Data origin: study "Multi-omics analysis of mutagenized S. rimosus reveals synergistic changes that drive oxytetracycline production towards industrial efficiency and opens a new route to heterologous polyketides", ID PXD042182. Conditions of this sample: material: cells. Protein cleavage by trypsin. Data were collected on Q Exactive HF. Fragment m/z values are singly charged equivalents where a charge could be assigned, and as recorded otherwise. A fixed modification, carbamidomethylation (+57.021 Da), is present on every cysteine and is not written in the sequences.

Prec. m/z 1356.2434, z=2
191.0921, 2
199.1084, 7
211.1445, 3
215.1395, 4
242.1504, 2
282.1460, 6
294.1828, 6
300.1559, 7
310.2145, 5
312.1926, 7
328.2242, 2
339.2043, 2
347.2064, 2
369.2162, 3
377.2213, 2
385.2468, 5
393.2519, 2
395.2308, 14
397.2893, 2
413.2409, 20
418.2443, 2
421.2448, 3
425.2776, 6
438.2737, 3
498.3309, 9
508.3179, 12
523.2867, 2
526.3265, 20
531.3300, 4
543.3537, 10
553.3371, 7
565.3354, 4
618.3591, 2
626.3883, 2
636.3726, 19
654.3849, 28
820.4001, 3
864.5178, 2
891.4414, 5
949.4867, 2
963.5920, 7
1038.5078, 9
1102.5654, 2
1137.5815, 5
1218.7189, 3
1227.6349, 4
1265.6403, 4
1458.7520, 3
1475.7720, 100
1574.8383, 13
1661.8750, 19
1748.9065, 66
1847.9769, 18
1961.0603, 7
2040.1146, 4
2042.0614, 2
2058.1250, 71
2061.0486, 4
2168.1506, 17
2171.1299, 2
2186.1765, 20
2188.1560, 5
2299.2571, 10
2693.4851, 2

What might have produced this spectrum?
TPTLLQPLVSSVPLQVFACELATAR (99%)

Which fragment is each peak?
{"199.11": "b2", "211.14": "int PL", "215.14": "int TL", "242.15": "int LQ", "282.15": "b3-H2O", "294.18": "int PTL-H2O", "300.16": "b3", "310.21": "int PLV", "312.19": "int PTL", "328.22": "int TLL", "339.20": "int LQP", "347.21": "y3", "385.25": "a4", "395.23": "b4-H2O", "413.24": "b4", "418.24": "y4", "425.28": "int PTLL", "438.27": "int QPLV", "498.33": "a5", "508.32": "b5-H2O", "526.33": "b5", "531.33": "y5", "553.34": "int PTLLQ", "626.39": "a6", "636.37": "b6-H2O", "654.38": "b6", "820.40": "y7", "864.52": "b8", "891.44": "y8", "963.59": "b9", "1038.51": "y9", "1137.58": "y10", "1218.72": "b12-H2O", "1265.64": "y11", "1458.75": "y13-NH3", "1475.77": "y13", "1574.84": "y14", "1661.88": "y15", "1748.91": "y16", "1847.98": "y17", "1961.06": "y18", "2040.11": "y19-H2O", "2058.13": "y19", "2168.15": "y20-H2O", "2186.18": "y20", "2299.26": "y21"}

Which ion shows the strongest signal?
m/z 1475.7720 corresponds to y13, i.e. the last 13 residues (PLQVFACELATAR), charge 1+.